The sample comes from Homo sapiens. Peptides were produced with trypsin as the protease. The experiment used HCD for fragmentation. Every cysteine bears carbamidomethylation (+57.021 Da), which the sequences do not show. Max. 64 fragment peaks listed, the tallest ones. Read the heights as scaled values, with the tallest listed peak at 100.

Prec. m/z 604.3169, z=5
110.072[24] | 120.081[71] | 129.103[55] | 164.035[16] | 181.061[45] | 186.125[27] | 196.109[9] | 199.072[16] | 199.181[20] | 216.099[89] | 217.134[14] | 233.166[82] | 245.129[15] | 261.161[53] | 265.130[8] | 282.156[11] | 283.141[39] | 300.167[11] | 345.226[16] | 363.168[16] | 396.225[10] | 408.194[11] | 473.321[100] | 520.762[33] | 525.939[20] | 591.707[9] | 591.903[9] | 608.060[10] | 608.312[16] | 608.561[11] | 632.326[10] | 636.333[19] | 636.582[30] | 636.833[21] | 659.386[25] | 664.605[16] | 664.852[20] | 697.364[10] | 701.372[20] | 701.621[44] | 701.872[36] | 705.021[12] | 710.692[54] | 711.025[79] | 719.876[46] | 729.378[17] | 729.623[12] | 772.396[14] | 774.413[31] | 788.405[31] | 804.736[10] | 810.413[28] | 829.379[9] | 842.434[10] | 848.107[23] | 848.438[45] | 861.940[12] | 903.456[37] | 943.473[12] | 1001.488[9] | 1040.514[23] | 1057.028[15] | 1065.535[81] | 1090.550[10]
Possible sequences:
1) SQFLINGKPFYFHGVNKHEDADIRGK: 99%
Mods: none | Monoisotopic mass: 3016.5308 Da | Error: +5.7 ppm | Explained intensity: 69% | Protein: Beta-glucuronidase (GUSB, P08236) | Location: 334-359 | Organism: Homo sapiens | Residues whose order the peaks leave open: S1-Q2, G7-K8, P9-F10, G14-K17, A21-D22, I23-K26
Peak identities:
110.072 immonium H
120.081 immonium F
129.103 y1-18
186.125 y2-18
199.072 b2-17
216.099 b2
217.134 internal-PF-28
233.166 internal-FL-28
245.129 internal-PF
261.161 internal-FL
300.167 internal-NGK
363.168 b3
408.194 internal-PFY
473.321 y4
520.762 y9^2+
525.939 y14^3+
659.386 y6
710.692 y18^3+
711.025 y18^3+ isotope
719.876 y13^2+
772.396 y20^3+
774.413 y7
788.405 y14^2+
810.413 y21^3+
848.107 y22^3+
848.438 y22^3+ isotope
861.940 y15^2+
903.456 y8
943.473 y16^2+
1040.514 y9
1057.028 y18-17^2+
1065.535 y18^2+